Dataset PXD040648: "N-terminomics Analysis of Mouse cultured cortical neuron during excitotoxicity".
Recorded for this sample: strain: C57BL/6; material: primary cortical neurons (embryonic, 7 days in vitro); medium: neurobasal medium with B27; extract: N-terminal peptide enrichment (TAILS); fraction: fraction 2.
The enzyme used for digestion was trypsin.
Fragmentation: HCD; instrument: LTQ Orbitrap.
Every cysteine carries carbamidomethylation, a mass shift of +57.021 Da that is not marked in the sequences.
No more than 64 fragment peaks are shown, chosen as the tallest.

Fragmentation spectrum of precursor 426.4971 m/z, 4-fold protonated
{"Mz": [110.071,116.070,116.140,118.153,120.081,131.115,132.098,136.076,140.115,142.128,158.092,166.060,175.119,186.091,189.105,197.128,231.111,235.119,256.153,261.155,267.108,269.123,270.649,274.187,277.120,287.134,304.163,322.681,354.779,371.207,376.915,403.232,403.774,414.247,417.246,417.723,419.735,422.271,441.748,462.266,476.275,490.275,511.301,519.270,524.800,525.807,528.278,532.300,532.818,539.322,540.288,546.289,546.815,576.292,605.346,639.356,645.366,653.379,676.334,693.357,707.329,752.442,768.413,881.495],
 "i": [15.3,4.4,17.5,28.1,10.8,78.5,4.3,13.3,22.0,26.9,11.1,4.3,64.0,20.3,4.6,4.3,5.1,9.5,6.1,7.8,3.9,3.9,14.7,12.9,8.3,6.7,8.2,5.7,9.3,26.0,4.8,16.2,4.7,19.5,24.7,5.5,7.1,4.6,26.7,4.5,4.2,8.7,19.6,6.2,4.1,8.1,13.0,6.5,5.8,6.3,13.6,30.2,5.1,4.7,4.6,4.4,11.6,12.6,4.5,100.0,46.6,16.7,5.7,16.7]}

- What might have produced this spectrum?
  (me2+4)-HLYTK(me2+4)DIDIHEVR (90%)

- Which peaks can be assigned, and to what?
  175.119 y1+ +R, 274.187 y2+ +V, 403.232 y3+ +E, 540.288 y4+ +H, 270.649 y4++, 653.379 y5+ +I, 768.413 y6+ +D, 881.495 y7+ +I, 525.807 b8++, 158.092 y1-NH3+, 142.128 a1+, 110.071 imm H, 136.076 imm Y

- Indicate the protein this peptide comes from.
  Heterogeneous nuclear ribonucleoprotein U (Hnrnpu, Q8VEK3), residues 324 to 336.

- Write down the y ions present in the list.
  y1, y2, y3, y4, y5, y6 and y7.